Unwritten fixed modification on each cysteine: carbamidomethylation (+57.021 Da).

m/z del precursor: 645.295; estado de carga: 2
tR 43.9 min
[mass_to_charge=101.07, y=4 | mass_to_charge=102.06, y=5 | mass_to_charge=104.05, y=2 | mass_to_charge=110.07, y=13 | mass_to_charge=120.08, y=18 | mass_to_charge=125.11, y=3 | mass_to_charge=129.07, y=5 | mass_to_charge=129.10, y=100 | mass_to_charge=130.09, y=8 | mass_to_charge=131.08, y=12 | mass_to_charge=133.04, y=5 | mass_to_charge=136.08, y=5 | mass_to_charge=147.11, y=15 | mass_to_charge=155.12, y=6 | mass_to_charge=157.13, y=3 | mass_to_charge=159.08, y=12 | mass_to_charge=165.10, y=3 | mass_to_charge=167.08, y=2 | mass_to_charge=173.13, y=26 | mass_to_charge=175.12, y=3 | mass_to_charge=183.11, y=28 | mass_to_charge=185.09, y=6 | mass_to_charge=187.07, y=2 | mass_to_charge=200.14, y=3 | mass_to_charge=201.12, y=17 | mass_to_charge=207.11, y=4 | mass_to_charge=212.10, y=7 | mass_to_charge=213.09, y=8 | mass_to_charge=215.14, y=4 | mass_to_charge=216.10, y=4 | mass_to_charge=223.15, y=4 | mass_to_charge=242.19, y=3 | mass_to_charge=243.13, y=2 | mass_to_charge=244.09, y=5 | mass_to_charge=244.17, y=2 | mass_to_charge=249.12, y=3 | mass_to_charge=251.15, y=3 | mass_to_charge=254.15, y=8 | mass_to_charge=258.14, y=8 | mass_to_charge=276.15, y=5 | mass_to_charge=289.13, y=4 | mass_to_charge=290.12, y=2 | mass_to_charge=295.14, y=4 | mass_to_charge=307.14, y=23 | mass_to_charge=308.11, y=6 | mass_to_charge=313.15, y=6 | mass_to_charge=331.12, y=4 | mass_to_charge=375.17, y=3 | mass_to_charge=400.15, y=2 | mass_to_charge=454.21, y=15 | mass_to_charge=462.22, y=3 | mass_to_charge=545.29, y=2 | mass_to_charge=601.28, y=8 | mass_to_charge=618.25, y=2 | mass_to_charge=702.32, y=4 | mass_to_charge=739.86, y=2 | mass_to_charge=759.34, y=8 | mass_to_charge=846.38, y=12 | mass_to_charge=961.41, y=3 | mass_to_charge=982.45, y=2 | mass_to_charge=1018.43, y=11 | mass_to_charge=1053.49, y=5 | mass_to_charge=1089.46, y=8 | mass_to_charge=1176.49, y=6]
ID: LSAGDSGTFFCK (confidence 99%)
Theoretical neutral mass: 1288.5758 Da | Matched intensity: 74% | Bonds covered: 11 of 11 | Protein match: Megakaryocyte and platelet inhibitory receptor G6b (MPIG6B, O95866) | Protein positions: 98-109 | Organism: Homo sapiens | Residues the ladder does not order: none
Ions assigned: 147.11 is y1, 307.14 is y2, 454.21 is y3, 601.28 is y4, 702.32 is y5, 759.34 is y6, 846.38 is y7, 961.41 is y8, 1018.43 is y9, 1089.46 is y10, 1176.49 is y11, 201.12 is b2, 129.10 is y1-H2O, 130.09 is y1-NH3, 289.13 is y2-H2O, 290.12 is y2-NH3, 183.11 is b2-H2O, 254.15 is b3-H2O, 173.13 is a2, 244.17 is a3, 101.07 is int. AG-CO, 129.07 is int. AG, 131.08 is int. SA-CO, 159.08 is int. SA, 216.10 is int. SAG, 244.09 is int. AGD, 249.12 is int. TF, 308.11 is int. FC, 331.12 is int. SAGD, 120.08 is immonium F, 133.04 is immonium C(cam)

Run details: The biological source of the sample is Homo sapiens. The sample: clinical group: rheumatoid arthritis; material: CD56+ NK cells; method: LC-MS/MS Q Exactive. Fragmentation mode: HCD.